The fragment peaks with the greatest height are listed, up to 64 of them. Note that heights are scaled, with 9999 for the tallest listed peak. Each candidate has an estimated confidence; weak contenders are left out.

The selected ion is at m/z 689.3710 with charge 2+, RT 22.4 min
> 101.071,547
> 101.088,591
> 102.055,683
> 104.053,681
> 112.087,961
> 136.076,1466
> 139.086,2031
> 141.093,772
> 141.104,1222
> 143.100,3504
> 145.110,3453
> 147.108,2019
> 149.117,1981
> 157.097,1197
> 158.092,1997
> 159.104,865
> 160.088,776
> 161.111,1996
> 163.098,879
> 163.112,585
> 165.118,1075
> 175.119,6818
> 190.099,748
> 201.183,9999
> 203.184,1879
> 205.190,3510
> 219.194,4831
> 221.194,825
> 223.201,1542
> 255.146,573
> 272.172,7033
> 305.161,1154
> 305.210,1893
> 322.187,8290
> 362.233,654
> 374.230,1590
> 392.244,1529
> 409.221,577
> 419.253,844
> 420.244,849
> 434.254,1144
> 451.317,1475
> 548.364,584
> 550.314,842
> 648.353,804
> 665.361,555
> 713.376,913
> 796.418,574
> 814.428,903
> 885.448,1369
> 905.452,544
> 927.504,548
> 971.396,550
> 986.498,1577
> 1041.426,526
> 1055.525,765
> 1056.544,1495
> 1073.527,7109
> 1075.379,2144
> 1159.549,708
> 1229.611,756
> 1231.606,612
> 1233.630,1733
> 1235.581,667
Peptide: (itraq8)-STGYTLEFR (0.99)
Modified residues: an iTRAQ 8-plex tag on the N-terminus
Theoretical neutral mass: 1376.7243 Da
Precursor mass error: +2.3 ppm
Share of listed intensity explained: 30%
Bond coverage: 8 of 8
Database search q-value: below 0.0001
Taxon: Acanthochromis polyacanthus
Neutral mass: 1376.727 Da
Stretches of unproven order: none
Explained peaks:
175.12	y1
322.19	y2
665.36	y5
885.45	y7
986.50	y8
392.24	b1
550.31	b3
713.38	b4
814.43	b5
927.50	b6
1056.54	b7
158.09	y1-NH3
305.16	y2-NH3
796.42	b5-H2O
102.06	imm(E)
112.09	imm(R-NH3)
136.08	imm(Y)
305.21	tag ion

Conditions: Species of origin: Acanthochromis polyacanthus. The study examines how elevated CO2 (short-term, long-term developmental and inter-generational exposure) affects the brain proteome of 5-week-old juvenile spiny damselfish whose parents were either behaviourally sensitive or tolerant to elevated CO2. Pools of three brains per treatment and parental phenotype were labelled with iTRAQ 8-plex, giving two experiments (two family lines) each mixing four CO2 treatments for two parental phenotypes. Proteins were proteolysed with trypsin. The instrument was Q Exactive HF.